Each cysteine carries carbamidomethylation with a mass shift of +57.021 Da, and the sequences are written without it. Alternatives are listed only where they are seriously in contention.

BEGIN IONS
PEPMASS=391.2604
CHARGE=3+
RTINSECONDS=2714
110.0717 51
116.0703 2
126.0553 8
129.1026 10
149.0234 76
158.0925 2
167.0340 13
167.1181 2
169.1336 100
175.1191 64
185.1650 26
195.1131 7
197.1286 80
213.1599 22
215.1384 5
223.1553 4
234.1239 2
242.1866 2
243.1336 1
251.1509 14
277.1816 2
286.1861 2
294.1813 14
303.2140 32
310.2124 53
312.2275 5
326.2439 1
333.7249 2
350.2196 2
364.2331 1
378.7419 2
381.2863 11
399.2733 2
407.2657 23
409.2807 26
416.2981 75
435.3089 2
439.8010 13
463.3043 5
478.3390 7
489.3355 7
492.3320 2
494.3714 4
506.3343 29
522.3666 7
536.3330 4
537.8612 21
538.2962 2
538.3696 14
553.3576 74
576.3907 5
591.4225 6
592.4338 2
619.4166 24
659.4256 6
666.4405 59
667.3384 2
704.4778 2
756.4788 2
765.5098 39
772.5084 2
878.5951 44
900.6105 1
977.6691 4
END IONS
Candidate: PPVLVLHLKR (99%)
Precursor mass error: -0.6 ppm
Bond coverage: 9 of 9
Taxon: Homo sapiens
Interpreted peaks: 110.0717 imm. H; 158.0925 y1-NH3; 167.1181 a2; 169.1336 int. PV-CO; 175.1191 y1; 185.1650 int. VL-CO; 195.1131 b2; 197.1286 int. PV; 213.1599 int. VL; 223.1553 int. LH-CO; 242.1866 int. LK; 251.1509 int. LH; 277.1816 y4^2+; 286.1861 y2-NH3; 294.1813 b3; 303.2140 y2; 310.2124 int. PVL; 312.2275 int. VLV; 326.2439 int. LVL; 333.7249 y5^2+; 350.2196 int. VLH; 364.2331 int. LHL; 378.7419 b7^2+; 399.2733 y3-NH3; 407.2657 b4; 409.2807 int. PVLV; 416.2981 y3; 439.8010 y7^2+; 463.3043 int. LVLH; 478.3390 a5; 489.3355 y8^2+; 492.3320 int. LHLK; 506.3343 b5; 522.3666 int. PVLVL; 536.3330 y4-NH3; 537.8612 y9^2+; 553.3576 y4; 591.4225 a6; 619.4166 b6; 659.4256 int. PVLVLH; 666.4405 y5; 756.4788 b7; 765.5098 y6; 878.5951 y7; 977.6691 y8

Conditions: Sample source (organism): Homo sapiens. Precursors were fragmented using HCD.